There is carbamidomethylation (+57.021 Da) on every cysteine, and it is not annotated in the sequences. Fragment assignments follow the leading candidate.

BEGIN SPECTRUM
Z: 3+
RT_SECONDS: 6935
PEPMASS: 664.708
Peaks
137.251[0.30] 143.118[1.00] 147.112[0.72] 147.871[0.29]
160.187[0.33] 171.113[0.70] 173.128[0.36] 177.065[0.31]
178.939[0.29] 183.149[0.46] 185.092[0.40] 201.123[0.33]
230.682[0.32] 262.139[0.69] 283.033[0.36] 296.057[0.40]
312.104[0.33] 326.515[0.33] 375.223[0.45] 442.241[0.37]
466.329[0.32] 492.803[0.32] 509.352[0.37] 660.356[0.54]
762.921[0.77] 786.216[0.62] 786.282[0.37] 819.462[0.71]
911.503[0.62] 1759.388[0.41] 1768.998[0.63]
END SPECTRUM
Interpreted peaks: 147.11 = y1, 262.14 = y2, 375.22 = y3, 660.36 = y6, 762.92 = y14++, 819.46 = y15++, 911.50 = y17++, 171.11 = b2, 143.12 = a2, 173.13 = int IS-CO, 185.09 = int SP, 201.12 = int IS
Peptide matches:
  GISPLSLRPSNPLGIDLDK	good, 90%
Calculated monoisotopic mass: 1991.1051 Da
From protein: Exocyst complex component 2 (EXOC2, A0A671VY31)
Position in protein: 123-141
Species: Sparus aurata

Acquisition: Organism(s): Sparus aurata. Recorded for this sample: material: liver; trial: overcrowding; time: 54 days. The protein sample was treated with trypsin for digestion. The instrument in this experiment was Q Exactive.